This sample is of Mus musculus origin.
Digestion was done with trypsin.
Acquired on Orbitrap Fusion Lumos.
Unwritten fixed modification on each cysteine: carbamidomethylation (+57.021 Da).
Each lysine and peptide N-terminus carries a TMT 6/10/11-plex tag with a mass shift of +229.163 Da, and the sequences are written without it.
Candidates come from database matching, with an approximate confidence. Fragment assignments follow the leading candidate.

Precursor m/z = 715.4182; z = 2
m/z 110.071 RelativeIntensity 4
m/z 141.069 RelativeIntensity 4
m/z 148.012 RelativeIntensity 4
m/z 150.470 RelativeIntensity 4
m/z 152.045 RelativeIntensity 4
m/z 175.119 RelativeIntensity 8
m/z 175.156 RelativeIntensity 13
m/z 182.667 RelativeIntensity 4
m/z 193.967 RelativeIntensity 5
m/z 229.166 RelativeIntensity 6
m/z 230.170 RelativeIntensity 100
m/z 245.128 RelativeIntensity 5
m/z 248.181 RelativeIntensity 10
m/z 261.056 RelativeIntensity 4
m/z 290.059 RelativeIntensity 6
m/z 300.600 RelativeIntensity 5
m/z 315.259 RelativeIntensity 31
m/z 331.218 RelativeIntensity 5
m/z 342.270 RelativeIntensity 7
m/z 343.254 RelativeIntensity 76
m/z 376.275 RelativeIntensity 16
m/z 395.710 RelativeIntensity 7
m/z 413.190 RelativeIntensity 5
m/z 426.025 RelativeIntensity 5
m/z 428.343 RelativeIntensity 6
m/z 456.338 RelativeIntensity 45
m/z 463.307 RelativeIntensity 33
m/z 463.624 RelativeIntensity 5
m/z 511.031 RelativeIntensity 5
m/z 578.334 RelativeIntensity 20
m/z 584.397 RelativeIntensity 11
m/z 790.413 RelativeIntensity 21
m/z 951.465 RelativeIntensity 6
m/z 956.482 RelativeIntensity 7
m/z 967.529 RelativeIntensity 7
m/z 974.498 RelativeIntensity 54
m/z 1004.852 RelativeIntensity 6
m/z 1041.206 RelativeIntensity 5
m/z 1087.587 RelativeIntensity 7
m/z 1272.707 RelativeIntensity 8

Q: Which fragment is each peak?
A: 376.275 is y1, 463.307 is y2, 578.334 is y3, 790.413 is y5, 395.710 is y5++, 974.498 is y7, 1087.587 is y8, 343.254 is b1, 456.338 is b2, 967.529 is b7, 956.482 is y7-H2O, 315.259 is a1, 428.343 is a2, 230.170 is whole tag

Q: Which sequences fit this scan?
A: IIPSPDDSK (0.99)

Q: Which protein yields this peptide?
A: Phosphatidylinositide phosphatase SAC2 (Inpp5f, Q8CDA1), residues 120 to 128 (not unique: other genes encoding it, 1).